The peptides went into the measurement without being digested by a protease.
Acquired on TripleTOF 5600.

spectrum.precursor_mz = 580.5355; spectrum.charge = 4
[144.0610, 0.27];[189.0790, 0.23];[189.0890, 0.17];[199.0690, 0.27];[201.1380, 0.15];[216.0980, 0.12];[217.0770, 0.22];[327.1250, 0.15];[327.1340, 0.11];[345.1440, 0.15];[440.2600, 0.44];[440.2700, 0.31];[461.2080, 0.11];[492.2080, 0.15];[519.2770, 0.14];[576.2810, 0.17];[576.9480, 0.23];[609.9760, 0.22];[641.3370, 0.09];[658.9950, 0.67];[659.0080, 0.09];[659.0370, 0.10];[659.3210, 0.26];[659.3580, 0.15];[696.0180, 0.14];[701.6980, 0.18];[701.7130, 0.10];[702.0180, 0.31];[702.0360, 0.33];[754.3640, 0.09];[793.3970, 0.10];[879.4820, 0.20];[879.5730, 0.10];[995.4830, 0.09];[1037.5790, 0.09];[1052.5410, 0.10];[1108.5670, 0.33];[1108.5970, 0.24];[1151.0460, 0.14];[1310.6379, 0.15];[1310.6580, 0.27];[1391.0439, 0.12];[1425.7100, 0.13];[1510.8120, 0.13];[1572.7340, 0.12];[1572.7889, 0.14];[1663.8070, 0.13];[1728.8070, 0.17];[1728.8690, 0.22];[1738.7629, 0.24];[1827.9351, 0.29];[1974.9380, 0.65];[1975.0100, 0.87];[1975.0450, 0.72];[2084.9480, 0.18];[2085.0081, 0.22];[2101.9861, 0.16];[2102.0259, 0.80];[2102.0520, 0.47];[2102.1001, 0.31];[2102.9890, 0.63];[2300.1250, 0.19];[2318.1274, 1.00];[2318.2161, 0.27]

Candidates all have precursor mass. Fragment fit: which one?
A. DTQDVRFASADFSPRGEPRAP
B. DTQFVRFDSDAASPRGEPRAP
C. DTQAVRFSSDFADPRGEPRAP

Best fit: B

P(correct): 99%
Fragment ions:
440.2600  y4
879.4820  y8
1037.5790  y10
519.2770  y10(2+)
1108.5970  y11
1310.6379  y13
1425.7100  y14
1572.7340  y15
1728.8690  y16
576.9480  y16(3+)
1827.9351  y17
609.9760  y17(3+)
1975.0100  y18
658.9950  y18(3+)
2102.9890  y19
701.6980  y19(3+)
217.0770  b2
345.1440  b3
492.2080  b4
2085.0081  y19-H2O
199.0690  b2-H2O
327.1340  b3-H2O
189.0890  a2
576.2810  parent-NH3(4+)
659.3210  y18(3+) iso1
702.0360  y19(3+) iso1